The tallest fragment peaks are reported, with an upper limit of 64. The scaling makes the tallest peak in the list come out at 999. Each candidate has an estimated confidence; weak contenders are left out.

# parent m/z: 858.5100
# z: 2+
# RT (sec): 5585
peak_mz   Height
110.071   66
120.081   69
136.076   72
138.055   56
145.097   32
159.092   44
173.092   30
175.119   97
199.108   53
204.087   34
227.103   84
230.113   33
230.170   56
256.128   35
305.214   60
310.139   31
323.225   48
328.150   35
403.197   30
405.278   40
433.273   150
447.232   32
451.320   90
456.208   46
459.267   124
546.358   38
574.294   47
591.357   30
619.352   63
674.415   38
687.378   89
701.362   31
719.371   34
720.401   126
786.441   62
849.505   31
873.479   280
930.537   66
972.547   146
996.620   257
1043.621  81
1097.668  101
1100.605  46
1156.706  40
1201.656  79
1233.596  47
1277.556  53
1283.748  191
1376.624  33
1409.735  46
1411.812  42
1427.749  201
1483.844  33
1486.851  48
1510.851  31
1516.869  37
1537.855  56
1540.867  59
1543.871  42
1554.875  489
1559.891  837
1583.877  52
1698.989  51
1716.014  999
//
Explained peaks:
175.119: y1 +R
447.232: y4 +ANS
996.620: y9
1097.668: y10 +T
1283.748: y11 +W
433.273: b1 +(+304.21)-Q
619.352: b2 +W
720.401: b3 +T
930.537: b5 +PL
1043.621: b6 +I
1156.706: b7 +I
405.278: a1
591.357: a2
849.505: prec-18^2
1716.014: prec
159.092: W immonium
305.214: cleaved tag
Proposed sequence: (+304.21)-QWTPLIILANSR
Match confidence: 99%
Runners-up: none
Monoisotopic mass: 1715.0055 Da
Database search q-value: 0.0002
Order not fixed by the main ion series: P4-L5, A9-S11

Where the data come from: Material from Rattus norvegicus was analysed. Recorded for this sample: material: hippocampus; time: young adult (8 weeks old at start); tmt mix: ethanol gavage and water gavage rats; fraction: 24. Digestion was done with trypsin. MS/MS acquired on Q Exactive HF.